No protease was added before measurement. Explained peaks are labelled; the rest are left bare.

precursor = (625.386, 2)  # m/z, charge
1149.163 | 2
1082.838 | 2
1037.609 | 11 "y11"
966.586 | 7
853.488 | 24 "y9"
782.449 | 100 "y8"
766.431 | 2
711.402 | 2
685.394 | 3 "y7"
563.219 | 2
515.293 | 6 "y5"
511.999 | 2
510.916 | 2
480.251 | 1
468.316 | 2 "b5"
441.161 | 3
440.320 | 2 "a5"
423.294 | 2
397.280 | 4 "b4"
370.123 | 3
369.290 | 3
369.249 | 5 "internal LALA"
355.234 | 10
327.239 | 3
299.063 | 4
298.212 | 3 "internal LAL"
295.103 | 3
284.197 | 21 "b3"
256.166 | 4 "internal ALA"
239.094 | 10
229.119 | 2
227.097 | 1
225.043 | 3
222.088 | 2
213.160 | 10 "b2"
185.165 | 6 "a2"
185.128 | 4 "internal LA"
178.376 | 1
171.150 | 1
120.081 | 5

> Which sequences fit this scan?
VLALAPGLPTARA (prob. 0.99)